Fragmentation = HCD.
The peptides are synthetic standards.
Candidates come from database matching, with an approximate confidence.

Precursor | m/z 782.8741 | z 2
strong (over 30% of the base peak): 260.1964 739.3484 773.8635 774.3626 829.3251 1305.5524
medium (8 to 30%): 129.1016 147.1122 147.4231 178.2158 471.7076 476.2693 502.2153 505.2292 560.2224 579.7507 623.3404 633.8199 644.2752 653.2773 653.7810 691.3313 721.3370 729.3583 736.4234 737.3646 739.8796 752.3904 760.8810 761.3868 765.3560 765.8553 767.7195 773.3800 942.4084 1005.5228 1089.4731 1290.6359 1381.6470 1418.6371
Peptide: NC(+57.02)REPGDIFSELK 99%
Formula: C66H105N19O23S
Precursor mass error: -1.0 ppm
Explained intensity: 64%
Backbone bonds with an ion: 6 of 12
Precursor neutral mass: 1563.734 Da
Order not fixed by the main ion series: N1-E4, P5-D7, S10-E11
Fragment ions: 774.3626 -> precursor-NH3(2+), 1305.5524 -> b(11), 260.1964 -> y(2), 773.8635 -> precursor-H2O(2+), 829.3251 -> b(7), 1418.6371 -> b(12), 147.1122 -> y(1), 736.4234 -> y(6), 129.1016 -> y(1)-H2O, 644.2752 -> b(11)-H2O(2+), 1005.5228 -> y(9), 942.4084 -> b(8), 1089.4731 -> b(9), 476.2693 -> y(4), 579.7507 -> b(10)-H2O(2+), 653.7810 -> b(11)(2+) M+1, 560.2224 -> b(4), 653.2773 -> b(11)(2+), 623.3404 -> y(5), 471.7076 -> b(8)(2+)